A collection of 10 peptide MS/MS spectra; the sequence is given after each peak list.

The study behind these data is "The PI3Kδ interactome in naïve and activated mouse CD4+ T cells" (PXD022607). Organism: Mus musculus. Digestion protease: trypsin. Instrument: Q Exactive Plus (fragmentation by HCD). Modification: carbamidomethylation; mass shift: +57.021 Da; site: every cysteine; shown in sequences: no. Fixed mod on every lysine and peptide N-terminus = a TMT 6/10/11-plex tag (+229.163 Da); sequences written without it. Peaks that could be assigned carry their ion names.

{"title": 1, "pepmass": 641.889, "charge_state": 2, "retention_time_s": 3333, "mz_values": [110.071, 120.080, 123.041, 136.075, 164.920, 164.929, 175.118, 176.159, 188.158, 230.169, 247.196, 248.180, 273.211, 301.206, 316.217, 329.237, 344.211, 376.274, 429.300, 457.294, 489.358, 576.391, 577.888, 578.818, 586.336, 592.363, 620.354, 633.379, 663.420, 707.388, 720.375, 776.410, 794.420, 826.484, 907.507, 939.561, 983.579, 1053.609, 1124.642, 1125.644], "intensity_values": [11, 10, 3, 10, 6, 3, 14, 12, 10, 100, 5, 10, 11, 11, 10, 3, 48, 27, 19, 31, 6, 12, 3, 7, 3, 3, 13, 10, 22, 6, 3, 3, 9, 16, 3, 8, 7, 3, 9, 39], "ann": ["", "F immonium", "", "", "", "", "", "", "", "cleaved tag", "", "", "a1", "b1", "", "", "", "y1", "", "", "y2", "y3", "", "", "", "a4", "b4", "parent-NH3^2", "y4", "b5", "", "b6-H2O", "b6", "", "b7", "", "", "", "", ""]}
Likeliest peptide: ATAFSSLK (0.98)
Modifications: only the fixed ones
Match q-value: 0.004
Organism: Mus musculus
Observed mass: 1281.763 Da

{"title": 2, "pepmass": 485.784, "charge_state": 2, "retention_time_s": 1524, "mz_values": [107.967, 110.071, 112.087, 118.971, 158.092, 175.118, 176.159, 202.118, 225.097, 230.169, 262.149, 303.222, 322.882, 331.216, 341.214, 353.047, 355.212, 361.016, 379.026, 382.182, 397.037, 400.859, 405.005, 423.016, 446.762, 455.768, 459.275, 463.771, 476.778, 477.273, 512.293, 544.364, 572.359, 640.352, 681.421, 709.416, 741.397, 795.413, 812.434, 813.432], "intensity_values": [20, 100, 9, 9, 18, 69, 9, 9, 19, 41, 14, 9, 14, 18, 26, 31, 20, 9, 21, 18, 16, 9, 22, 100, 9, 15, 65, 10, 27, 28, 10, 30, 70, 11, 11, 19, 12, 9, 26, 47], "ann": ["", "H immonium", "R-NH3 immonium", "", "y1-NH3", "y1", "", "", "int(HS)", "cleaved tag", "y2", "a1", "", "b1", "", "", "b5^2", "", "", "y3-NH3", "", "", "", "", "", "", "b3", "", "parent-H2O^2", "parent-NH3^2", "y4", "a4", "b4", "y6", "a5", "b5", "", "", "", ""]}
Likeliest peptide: TGALHSR (0.95)
Modifications: only the fixed ones
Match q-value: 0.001
Organism: Mus musculus
Observed mass: 969.553 Da

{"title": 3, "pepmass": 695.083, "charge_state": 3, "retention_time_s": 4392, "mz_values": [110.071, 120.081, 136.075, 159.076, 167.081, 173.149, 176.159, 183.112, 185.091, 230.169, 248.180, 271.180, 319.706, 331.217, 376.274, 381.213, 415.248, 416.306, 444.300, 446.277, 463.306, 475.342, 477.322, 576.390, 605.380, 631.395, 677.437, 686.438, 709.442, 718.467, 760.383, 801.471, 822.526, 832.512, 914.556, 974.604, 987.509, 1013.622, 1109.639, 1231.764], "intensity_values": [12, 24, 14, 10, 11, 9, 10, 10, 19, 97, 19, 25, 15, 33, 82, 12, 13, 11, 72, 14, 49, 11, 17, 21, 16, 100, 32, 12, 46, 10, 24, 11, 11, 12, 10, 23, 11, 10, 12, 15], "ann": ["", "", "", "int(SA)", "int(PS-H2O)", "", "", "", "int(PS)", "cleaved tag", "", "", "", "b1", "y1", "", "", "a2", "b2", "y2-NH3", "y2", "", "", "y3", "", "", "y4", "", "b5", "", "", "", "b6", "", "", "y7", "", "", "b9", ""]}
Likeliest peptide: TLPPAISAEPSITLSK (0.99)
Modifications: only the fixed ones
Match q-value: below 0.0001
Organism: Mus musculus
Observed mass: 2082.227 Da

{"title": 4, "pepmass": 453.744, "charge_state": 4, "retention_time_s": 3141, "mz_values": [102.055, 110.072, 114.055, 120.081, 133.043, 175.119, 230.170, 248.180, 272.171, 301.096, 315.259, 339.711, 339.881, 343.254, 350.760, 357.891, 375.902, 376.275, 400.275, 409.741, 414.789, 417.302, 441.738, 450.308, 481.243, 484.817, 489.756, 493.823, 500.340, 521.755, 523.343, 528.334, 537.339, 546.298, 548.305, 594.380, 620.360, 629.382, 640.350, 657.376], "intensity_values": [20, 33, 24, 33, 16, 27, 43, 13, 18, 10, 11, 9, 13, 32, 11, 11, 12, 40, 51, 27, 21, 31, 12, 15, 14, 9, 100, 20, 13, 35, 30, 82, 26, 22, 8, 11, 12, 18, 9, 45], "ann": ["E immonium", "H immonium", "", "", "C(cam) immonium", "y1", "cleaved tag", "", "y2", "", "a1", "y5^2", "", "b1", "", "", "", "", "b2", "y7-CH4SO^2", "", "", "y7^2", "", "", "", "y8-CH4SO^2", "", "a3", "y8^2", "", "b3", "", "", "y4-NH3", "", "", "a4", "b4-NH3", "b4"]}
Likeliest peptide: LGQELCGM(ox)LHRPR (0.99)
Modifications: oxidation on M8
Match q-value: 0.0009
Organism: Mus musculus
Observed mass: 1810.947 Da

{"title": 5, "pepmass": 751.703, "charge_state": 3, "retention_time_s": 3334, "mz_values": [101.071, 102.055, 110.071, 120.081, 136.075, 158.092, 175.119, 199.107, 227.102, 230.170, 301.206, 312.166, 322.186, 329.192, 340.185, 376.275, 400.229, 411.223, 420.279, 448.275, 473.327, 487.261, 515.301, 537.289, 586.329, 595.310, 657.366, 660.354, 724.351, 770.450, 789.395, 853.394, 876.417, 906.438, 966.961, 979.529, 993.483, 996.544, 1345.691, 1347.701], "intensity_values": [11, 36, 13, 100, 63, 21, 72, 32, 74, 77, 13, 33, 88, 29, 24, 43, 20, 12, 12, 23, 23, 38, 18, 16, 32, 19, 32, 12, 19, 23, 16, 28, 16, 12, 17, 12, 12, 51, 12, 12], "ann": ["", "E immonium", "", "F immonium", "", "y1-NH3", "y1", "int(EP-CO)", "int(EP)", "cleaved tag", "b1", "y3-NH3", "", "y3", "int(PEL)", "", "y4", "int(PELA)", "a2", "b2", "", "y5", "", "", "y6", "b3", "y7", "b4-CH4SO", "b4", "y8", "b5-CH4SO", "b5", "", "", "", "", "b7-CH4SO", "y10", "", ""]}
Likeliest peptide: AFM(ox)EEFGAEPELAVSAPGR (0.99)
Modifications: oxidation on M3
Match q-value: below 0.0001
Organism: Mus musculus
Observed mass: 2252.087 Da

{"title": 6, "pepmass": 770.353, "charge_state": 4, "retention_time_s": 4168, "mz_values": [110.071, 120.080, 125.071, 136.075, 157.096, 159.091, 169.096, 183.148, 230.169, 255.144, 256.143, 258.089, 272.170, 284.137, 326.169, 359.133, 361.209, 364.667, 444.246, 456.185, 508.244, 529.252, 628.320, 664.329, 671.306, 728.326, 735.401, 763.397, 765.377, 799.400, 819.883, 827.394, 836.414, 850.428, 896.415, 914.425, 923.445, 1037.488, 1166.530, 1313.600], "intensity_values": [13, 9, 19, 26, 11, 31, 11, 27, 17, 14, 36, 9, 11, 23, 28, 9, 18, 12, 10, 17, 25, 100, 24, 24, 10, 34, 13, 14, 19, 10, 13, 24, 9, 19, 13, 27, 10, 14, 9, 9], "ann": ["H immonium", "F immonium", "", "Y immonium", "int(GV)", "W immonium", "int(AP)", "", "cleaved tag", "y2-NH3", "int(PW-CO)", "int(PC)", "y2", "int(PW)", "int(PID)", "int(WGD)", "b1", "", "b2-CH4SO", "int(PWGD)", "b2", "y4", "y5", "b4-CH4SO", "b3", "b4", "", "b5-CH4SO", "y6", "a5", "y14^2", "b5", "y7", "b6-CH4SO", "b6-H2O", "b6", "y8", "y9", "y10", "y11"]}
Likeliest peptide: MM(ox)YGVSPWGDAPIDFENSAHVPCPR (0.95)
Modifications: oxidation on M2
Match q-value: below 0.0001
Organism: Mus musculus
Observed mass: 3077.383 Da

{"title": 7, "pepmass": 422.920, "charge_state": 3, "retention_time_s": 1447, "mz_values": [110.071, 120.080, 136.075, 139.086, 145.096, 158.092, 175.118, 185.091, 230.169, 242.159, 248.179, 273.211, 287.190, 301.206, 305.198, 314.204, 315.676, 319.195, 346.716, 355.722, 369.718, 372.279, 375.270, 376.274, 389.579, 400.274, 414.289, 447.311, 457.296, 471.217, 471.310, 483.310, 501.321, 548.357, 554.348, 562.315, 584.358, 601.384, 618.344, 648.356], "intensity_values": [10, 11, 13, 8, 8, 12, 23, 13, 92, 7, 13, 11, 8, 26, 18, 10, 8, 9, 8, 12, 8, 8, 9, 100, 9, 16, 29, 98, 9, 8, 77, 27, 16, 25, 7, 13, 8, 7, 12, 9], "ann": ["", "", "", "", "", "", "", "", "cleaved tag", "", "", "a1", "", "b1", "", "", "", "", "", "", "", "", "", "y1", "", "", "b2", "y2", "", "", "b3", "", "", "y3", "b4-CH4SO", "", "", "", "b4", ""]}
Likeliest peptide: ALGM(ox)TTAK (0.98)
Modifications: oxidation on M4
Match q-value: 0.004
Organism: Mus musculus
Observed mass: 1265.738 Da

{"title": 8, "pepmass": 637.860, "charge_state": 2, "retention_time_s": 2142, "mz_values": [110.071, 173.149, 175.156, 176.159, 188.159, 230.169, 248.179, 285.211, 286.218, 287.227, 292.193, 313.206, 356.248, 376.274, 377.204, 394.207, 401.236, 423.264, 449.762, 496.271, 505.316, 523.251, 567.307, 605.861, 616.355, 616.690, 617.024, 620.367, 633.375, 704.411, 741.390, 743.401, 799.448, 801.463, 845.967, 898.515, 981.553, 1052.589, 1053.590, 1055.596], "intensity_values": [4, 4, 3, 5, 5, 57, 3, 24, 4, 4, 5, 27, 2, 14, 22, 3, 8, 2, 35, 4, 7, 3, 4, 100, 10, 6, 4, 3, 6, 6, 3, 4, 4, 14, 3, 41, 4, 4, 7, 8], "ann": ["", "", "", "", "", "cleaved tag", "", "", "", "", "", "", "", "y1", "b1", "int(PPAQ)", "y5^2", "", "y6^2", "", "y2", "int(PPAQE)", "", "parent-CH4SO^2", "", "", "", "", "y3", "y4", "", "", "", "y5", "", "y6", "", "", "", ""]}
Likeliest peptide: M(ox)PPAQEK (0.99)
Modifications: oxidation on M1
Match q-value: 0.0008
Organism: Mus musculus
Observed mass: 1273.705 Da

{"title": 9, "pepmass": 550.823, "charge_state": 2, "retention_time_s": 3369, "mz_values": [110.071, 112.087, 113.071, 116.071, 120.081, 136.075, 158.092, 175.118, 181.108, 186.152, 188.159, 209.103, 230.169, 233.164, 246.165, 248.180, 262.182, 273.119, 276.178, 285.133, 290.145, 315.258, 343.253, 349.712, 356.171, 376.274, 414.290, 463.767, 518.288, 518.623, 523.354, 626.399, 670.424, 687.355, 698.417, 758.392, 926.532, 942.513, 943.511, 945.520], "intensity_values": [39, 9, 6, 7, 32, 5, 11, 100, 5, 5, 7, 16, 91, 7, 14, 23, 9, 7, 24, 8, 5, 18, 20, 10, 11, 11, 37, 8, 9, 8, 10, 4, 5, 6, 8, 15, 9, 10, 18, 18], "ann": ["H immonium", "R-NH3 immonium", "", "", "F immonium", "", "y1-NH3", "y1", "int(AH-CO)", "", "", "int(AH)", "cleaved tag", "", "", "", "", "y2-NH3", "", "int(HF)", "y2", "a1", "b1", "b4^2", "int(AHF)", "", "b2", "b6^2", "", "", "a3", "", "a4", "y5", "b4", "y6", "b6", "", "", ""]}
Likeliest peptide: IAHFLDR (0.99)
Modifications: only the fixed ones
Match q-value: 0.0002
Organism: Mus musculus
Observed mass: 1099.631 Da

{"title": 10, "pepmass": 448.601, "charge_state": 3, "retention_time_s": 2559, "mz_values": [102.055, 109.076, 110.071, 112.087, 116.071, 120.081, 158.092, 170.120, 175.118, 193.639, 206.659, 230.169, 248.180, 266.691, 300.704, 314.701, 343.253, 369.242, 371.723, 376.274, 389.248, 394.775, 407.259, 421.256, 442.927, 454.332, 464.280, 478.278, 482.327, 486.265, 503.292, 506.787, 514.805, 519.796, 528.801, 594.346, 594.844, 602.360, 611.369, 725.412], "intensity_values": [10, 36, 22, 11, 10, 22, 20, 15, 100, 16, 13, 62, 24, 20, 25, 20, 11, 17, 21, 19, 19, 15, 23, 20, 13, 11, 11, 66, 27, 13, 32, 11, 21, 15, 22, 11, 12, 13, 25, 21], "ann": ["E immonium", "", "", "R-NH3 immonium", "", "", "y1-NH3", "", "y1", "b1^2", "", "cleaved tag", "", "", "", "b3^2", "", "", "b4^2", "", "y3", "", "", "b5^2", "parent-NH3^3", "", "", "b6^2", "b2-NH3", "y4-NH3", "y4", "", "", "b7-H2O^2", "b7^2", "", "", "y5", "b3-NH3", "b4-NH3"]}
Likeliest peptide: RLENVNTLR (0.99)
Modifications: only the fixed ones
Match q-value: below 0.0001
Organism: Mus musculus
Observed mass: 1342.781 Da